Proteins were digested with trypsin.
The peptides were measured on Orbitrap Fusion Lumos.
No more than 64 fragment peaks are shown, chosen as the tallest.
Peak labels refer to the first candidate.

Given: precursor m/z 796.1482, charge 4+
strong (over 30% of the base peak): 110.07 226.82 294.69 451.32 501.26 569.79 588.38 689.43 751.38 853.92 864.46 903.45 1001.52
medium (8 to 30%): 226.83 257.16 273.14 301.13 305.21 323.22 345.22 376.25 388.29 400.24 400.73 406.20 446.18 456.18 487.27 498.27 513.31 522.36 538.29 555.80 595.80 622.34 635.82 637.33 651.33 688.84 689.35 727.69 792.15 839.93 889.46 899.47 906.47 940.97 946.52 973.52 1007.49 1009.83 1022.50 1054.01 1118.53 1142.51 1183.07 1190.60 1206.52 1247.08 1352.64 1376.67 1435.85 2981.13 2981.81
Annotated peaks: 451.32 [y1 +K[TMTpro]] | 588.38 [y2 +H] | 294.69 [y2(2+)] | 689.43 [y3 +T] | 345.22 [y3(2+)] | 946.52 [y5 +EQ] | 538.29 [y6(2+) +E] | 1190.60 [y7 +D] | 595.80 [y7(2+)] | 1376.67 [y8 +W] | 688.84 [y8(2+)] | 940.97 [y12(2+)] | 1022.50 [y13(2+) +Y] | 727.69 [y14(3+) +H] | 622.34 [b3 +[TMTpro]-TSE] | 751.38 [b4 +E] | 864.46 [b5 +L] | 1001.52 [b6 +H] | 501.26 [b6(2+)] | 569.79 [b7(2+) +H] | 651.33 [b8(2+) +Y] | 853.92 [b11(2+) +YEI] | 903.45 [b12(2+) +V] | 1054.01 [b14(2+) +WD] | 1118.53 [b15(2+) +E] | 1183.07 [b16(2+) +E] | 1247.08 [b17(2+) +Q] | 400.24 [y4-H2O(2+)] | 400.73 [y4-NH3(2+)] | 973.52 [a6] | 273.14 [internal HY-CO] | 301.13 [internal HY] | 406.20 [internal YEI] | 456.18 [internal YYE] | 110.07 [Imm-H] | 305.21 [tag ion]
Shortlist: {"[TMTpro]-TSEELHHYYEIVWDEEQTHK[TMTpro]": "very high"}
Mods: a TMTpro tag on the N-terminus and a TMTpro tag on K20 | Precursor mass error: -0.4 ppm | Backbone bonds with an ion: 15 of 19 | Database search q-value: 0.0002 | Precursor neutral mass: 3180.564 Da